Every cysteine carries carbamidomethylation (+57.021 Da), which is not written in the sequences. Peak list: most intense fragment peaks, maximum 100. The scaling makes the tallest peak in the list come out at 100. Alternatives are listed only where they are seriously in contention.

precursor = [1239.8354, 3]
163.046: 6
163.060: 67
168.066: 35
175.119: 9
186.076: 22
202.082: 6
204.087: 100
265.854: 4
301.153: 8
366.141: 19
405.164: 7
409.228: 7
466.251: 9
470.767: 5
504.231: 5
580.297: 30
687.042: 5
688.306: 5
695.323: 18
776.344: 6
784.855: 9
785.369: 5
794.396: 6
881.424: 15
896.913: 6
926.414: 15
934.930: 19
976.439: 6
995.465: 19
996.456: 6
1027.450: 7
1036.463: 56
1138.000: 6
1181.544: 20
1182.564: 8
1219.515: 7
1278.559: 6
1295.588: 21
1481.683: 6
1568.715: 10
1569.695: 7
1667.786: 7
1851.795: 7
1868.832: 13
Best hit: SNVSWNWNSVDNGPHR, glycosylated (about 1849 Da of glycan, composition uncertain) [fairly high]
Peak labels:
- 175.119: y1
- 409.228: y3
- 466.251: y4
- 580.297: y5
- 695.323: y6
- 794.396: y7
- 881.424: y8
- 995.465: y9
- 1181.544: y10
- 1295.588: y11
- 1481.683: y12
- 1568.715: y13
- 784.855: y13++
- 1667.786: y14
- 202.082: b2
- 301.153: b3
- 688.306: b6
- 1278.559: y11-NH3
- 776.344: y13-NH3++
- 168.066: oxonium HexNAc-2H2O
- 186.076: oxonium HexNAc-H2O
- 204.087: oxonium HexNAc
- 366.141: oxonium HexHexNAc
- 934.930: Y0++
- 1036.463: Y1++
- 1138.000: Y2++
- 1868.832: Y0

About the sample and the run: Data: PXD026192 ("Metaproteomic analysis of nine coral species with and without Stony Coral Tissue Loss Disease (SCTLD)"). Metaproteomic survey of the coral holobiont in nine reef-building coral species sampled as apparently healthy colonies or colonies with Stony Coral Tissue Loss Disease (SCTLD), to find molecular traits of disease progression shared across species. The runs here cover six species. Digestion protease: trypsin. Tandem mass spectra were obtained on Orbitrap Fusion Lumos.